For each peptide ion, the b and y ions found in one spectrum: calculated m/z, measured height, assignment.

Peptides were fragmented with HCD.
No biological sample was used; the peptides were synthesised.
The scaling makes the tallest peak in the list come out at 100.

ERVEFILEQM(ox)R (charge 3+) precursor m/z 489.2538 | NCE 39
(175.1190 15) (y(1))
(286.1510 9) (b(2))
(322.1544 4) (y(2))
(385.2194 7) (b(3))
(450.2129 17) (y(3))
(514.2620 100) (b(4))
(579.2555 28) (y(4))
(661.3304 94) (b(5))
(692.3396 19) (y(5))
(774.4145 32) (b(6))
(887.4985 4) (b(7))

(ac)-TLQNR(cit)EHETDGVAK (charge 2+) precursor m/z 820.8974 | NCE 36
(147.1128 58) (y(1))
(218.1499 100) (y(2))
(257.1496 11) (b(2))
(317.2183 4) (y(3))
(374.2398 55) (y(4))
(385.2082 10) (b(3))
(489.2667 16) (y(5))
(499.2511 5) (b(4))
(590.3144 31) (y(6))
(719.3570 29) (y(7))
(856.4159 55) (y(8))
(985.4585 52) (y(9))
(1324.5764 4) (b(11))

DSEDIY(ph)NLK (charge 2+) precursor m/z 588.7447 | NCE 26
(147.1128 11) (y(1))
(203.0663 29) (b(2))
(260.1969 7) (y(2))
(332.1089 9) (b(3))
(365.6804 10) (y(5)(2+))
(374.2398 12) (y(3))
(423.1939 4) (y(6)(2+))
(447.1358 25) (b(4))
(487.7152 9) (y(7)(2+))
(531.2312 8) (y(8)(2+))
(560.2198 7) (b(5))
(617.2695 75) (y(4))
(730.3535 40) (y(5))
(845.3804 100) (y(6))
(974.4230 28) (y(7))
(1030.3765 2) (b(8))

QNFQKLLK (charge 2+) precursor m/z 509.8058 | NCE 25
(147.1128 100) (y(1))
(243.1088 14) (b(2))
(260.1969 41) (y(2))
(373.2809 19) (y(3))
(388.7551 35) (y(6)(2+))
(390.1772 6) (b(3))
(445.7766 83) (y(7)(2+))
(501.3759 19) (y(4))
(518.2358 29) (b(4))
(629.4344 91) (y(5))
(646.3307 5) (b(5))
(759.4148 12) (b(6))
(776.5029 56) (y(6))
(872.4988 14) (b(7))
(890.5458 5) (y(7))

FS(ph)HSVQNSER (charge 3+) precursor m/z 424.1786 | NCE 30
(175.1190 28) (y(1))
(196.1004 3) (y(3)(2+))
(270.0861 4) (b(4)(2+))
(304.1616 12) (y(2))
(317.1512 3) (y(5)(2+))
(391.1936 49) (y(3))
(452.1330 2) (b(3))
(478.7309 3) (y(8)(2+))
(505.2365 100) (y(4))
(539.1650 6) (b(4))
(633.2951 32) (y(5))
(638.2334 2) (b(5))
(732.3635 3) (y(6))
(819.3955 6) (y(7))

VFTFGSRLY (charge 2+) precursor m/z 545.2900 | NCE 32
(182.0812 3) (y(1))
(247.1441 26) (b(2))
(348.1918 6) (b(3))
(371.6978 4) (y(6)(2+))
(451.2664 1) (y(3))
(538.2984 6) (y(4))
(595.3198 54) (y(5))
(742.3882 48) (y(6))
(795.4148 2) (b(7))
(843.4359 100) (y(7))
(990.5043 14) (y(8))

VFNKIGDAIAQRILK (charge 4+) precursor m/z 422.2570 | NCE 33
(147.1128 35) (y(1))
(247.1441 8) (b(2))
(260.1969 15) (y(2))
(329.2239 3) (y(5)(2+))
(361.1870 1) (b(3))
(364.7425 18) (y(6)(2+))
(373.2809 3) (y(3))
(421.2845 12) (y(7)(2+))
(442.6136 6) (y(12)(3+))
(456.8031 23) (y(8)(2+))
(480.6279 11) (y(13)(3+))
(514.3166 6) (y(9)(2+))
(529.3820 9) (y(4))
(529.6508 9) (y(14)(3+))
(542.8273 54) (y(10)(2+))
(599.3693 48) (y(11)(2+))
(602.3661 1) (b(5))
(657.4406 29) (y(5))
(663.4168 28) (y(12)(2+))
(720.4383 7) (y(13)(2+))
(728.4777 100) (y(6))
(841.5618 15) (y(7))
(912.5989 9) (y(8))
(1027.6259 3) (y(9))
(1084.6473 18) (y(10))
(1197.7313 5) (y(11))

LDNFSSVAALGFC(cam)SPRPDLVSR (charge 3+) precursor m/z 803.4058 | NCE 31
(175.1190 5) (y(1))
(229.1183 10) (b(2))
(262.1510 1) (y(2))
(343.1612 20) (b(3))
(470.2722 2) (y(8)(2+))
(474.3035 14) (y(4))
(490.2296 5) (b(4))
(513.7881 2) (y(9)(2+))
(577.2617 2) (b(5))
(593.8035 3) (y(10)(2+))
(667.3377 5) (y(11)(2+))
(686.3832 3) (y(6))
(695.8484 36) (y(12)(2+))
(752.3904 23) (y(13)(2+))
(787.9090 42) (y(14)(2+))
(823.4276 100) (y(15)(2+))
(872.9618 30) (y(16)(2+))
(905.4363 1) (b(9))
(916.4778 54) (y(17)(2+))
(959.9938 81) (y(18)(2+))
(1018.5204 2) (b(10))
(1033.5281 19) (y(19)(2+))
(1090.5494 9) (y(20)(2+))
(1148.0630 6) (y(21)(2+))

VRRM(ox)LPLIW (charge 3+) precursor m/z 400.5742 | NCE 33
(205.0972 41) (y(1))
(280.1603 3) (b(4)(2+))
(318.1812 3) (y(2))
(336.7023 13) (b(5)(2+))
(385.2287 13) (b(6)(2+))
(441.7708 100) (b(7)(2+))
(498.3128 14) (b(8)(2+))
(769.4501 1) (b(6))
(882.5342 4) (b(7))